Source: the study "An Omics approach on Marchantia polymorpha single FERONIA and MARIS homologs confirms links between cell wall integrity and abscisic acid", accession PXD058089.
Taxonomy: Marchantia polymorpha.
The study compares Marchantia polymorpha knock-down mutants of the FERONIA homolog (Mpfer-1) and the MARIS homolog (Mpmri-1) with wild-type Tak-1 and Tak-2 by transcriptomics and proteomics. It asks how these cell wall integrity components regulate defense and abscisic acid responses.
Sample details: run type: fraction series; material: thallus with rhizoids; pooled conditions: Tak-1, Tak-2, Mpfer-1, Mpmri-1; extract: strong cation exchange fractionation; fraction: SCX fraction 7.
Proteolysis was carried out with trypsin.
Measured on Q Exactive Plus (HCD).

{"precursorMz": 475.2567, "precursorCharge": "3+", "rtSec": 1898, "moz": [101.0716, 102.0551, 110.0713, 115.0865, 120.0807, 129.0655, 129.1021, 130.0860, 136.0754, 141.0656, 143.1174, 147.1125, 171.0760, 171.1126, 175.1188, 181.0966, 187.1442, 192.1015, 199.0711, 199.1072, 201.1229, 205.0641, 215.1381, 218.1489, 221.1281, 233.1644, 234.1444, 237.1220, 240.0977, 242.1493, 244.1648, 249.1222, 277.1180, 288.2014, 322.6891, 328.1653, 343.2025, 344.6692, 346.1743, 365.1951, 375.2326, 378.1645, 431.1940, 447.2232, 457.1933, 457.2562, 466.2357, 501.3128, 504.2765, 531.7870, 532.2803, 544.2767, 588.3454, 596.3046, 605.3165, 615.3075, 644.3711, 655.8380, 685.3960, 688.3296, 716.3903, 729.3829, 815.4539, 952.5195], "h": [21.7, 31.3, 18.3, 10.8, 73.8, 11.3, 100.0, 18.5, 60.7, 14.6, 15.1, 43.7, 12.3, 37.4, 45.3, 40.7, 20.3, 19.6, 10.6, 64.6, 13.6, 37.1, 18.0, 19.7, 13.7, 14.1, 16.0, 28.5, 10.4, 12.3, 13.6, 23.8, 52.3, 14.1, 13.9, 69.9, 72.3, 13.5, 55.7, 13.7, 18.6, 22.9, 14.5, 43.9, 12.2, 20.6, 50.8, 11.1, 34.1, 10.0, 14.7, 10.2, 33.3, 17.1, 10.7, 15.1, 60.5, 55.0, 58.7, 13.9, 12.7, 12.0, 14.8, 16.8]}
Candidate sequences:
1. ITEQHVQELQAK: 99%
Mods: none
Elemental formula: C61H102N18O21
Theoretical neutral mass: 1422.7467 Da
Error: +1.1 ppm
Explained intensity: 30%
Bonds covered: 7 of 11
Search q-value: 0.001
Residues the ladder does not order: E3-Q4, Q7-Q10
Peak identities: 129.10 y1-H2O, 346.17 b6-NH3(2+), 655.84 y11(2+), 147.11 y1, 102.06 imm(E), 101.07 imm(Q), 187.14 a2, 218.15 y2, 130.09 y1-NH3, 110.07 imm(H), 215.14 b2, 596.30 y10-H2O(2+), 952.52 y8, 815.45 y7, 532.28 y9-NH3(2+), 365.20 internal-QHV, 201.12 y2-NH3, 716.39 y6, 605.32 y10(2+), 531.79 y9-H2O(2+)